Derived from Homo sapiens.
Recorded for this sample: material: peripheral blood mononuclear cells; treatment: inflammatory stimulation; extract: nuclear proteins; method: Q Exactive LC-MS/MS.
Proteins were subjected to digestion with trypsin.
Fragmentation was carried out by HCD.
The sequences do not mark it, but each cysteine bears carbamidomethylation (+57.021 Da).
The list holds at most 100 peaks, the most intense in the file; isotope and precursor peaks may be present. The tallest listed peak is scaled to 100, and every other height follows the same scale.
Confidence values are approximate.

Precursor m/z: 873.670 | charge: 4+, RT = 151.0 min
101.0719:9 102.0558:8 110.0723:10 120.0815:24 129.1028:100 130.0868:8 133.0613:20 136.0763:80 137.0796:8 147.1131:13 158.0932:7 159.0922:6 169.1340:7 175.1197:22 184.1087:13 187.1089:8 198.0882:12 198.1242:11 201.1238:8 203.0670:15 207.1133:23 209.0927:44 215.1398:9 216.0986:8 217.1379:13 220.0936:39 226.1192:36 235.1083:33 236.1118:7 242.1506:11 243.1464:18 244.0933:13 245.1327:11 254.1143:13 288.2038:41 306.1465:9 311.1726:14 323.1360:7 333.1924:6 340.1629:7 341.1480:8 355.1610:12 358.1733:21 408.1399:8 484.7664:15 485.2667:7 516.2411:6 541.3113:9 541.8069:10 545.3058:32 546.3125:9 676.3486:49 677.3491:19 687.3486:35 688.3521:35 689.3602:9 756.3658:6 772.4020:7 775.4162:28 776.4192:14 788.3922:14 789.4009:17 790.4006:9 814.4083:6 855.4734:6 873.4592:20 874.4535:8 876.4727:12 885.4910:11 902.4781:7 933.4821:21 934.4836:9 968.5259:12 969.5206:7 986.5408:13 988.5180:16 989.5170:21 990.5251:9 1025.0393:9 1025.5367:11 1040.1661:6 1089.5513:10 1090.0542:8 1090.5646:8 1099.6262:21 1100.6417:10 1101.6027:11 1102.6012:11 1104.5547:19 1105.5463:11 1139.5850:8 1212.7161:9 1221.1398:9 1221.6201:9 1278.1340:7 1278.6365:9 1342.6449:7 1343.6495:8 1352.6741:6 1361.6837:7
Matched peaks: 101.0719 = immonium Q, 102.0558 = immonium E, 120.0815 = immonium F, 136.0763 = immonium Y, 137.0796 = immonium Y 13C, 158.0932 = y1-NH3, 175.1197 = y1, 226.1192 = b2-NH3, 235.1083 = b4-NH3 2+, 243.1464 = b2, 288.2038 = y2, 340.1629 = b3-H2O, 341.1480 = b3-NH3, 358.1733 = b3, 408.1399 = YED internal, 545.3058 = y5, 546.3125 = y5 13C, 676.3486 = y6, 677.3491 = y6 13C, 775.4162 = y7, 776.4192 = y7 13C, 876.4727 = y8, 933.4821 = y9, 934.4836 = y9 13C, 1025.0393 = y19 2+, 1025.5367 = y19 2+ 13C, 1089.5513 = y20 2+, 1090.0542 = y20 2+ 13C, 1090.5646 = y20 2+ 13C2, 1104.5547 = y11, 1278.1340 = y23 2+, 1278.6365 = y23 2+ 13C, 1342.6449 = y24 2+, 1361.6837 = y13
Rank 1: NKDQGTYEDYVEGLRVFDKEGNGTVMGAEIR at M+1 (fairly confident)
Modified residues: none | Elemental formula: C149H232N42O53S | Theoretical neutral mass: 3489.6471 Da | Share of listed intensity explained: 41% | Backbone bonds with an ion: 15 of 30 | Protein match: Myosin light polypeptide 6 (MYL6, P60660) | Neutral mass: 3490.651 Da (M+1 peak) | Order taken from the database: N1-K2, Q4-Y7, D9-V11, G13-D18, K19-E20, G21-N22, G27-E29